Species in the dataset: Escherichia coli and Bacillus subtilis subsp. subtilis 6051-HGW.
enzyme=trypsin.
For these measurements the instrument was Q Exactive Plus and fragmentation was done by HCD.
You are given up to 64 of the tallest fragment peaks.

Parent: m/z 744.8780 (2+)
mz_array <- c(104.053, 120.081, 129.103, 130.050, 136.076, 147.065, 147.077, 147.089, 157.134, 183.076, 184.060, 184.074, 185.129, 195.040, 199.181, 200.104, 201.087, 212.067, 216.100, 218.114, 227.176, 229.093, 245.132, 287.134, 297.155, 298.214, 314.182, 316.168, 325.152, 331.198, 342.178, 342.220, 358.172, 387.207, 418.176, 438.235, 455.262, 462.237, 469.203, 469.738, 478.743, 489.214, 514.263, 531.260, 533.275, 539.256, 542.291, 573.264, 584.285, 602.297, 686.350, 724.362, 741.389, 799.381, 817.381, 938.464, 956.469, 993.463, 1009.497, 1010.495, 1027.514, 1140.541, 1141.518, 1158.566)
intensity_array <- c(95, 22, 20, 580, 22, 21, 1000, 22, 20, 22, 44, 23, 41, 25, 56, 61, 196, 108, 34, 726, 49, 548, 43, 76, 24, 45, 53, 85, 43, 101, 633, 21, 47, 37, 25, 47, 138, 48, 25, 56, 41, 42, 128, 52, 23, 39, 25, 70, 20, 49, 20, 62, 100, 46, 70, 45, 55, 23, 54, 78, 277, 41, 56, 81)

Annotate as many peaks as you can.
147.077 y1
218.114 y2
342.178 b3
130.050 y1-NH3
229.093 b2
1027.514 b10
201.087 y2-NH3
455.262 b4
212.067 b2-NH3
331.198 y3
741.389 b7
104.053 Imm-M
316.168 int(AML)
1158.566 b11
1010.495 b10-NH3
287.134 int(SQA)
724.362 b7-NH3
200.104 y2-H2O
199.181 int(IL-CO)
314.182 a3
227.176 int(IL)
462.237 y4
358.172 int(ASQA)
438.235 b4-NH3
938.464 b9-H2O
245.132 int(ML)
325.152 b3-NH3
185.129 int(LA)
1140.541 b11-H2O
387.207 int(AMLA)
216.100 int(SQ)
542.291 b5
418.176 int(SQAM)
533.275 y5
157.134 int(LA-CO)

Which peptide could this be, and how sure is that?
NNILSQASQAMLAQ (confidence 99%)

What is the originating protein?
Flagellin (hag, P02968, Bacillus subtilis), residues 278 to 291.

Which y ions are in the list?
y1, y2, y3, y4 and y5.

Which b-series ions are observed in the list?
b2, b3, b4, b5, b7, b10 and b11.